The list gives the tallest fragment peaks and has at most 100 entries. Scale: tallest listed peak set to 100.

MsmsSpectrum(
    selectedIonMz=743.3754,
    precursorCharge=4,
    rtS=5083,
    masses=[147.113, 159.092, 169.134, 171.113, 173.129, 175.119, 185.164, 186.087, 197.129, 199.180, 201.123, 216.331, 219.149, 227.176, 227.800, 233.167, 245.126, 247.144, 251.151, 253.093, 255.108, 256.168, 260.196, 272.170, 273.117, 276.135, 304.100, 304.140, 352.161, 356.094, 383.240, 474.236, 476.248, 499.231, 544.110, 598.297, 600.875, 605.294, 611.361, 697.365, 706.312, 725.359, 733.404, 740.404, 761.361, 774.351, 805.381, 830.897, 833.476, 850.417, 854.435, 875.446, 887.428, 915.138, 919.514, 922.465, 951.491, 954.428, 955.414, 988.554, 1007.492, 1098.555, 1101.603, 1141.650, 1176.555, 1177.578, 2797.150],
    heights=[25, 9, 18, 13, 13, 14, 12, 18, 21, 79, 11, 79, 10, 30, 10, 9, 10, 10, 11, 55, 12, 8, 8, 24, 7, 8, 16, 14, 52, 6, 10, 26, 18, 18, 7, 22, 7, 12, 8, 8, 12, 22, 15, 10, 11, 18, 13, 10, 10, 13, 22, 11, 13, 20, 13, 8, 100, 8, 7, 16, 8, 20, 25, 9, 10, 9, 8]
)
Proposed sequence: DHVFVYFTDHGATGILVFPNEDLHVK (high)
Molecular formula: C139H200N34O39
Calculated mass: 2969.4712 Da
Mass error: +0.4 ppm
Bond coverage: 13 of 25
Protein's organism: Bos taurus
Observed mass: 2969.472 Da
Peak assignments:
* 147.113 = y1
* 253.093 = b2
* 352.161 = b3
* 383.240 = y3
* 476.248 = y8^2
* 499.231 = b4
* 598.297 = b5
* 706.312 = int(PNEDLH)
* 761.361 = b6
* 774.351 = b14^2
* 830.897 = b15^2
* 854.435 = y7
* 887.428 = b16^2
* 951.491 = y8
* 1098.555 = y9

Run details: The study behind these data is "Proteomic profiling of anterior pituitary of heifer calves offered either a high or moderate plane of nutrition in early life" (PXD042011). The biological source of the sample is Bos taurus. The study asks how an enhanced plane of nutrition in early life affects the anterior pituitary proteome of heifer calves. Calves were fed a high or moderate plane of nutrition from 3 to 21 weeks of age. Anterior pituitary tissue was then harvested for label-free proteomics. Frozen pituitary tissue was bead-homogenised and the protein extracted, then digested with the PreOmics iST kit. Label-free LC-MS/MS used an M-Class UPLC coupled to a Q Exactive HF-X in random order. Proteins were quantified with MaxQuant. Experimental condition: material: anterior pituitary; time: 21 weeks of age. For digestion, trypsin was used. Fragmented by HCD.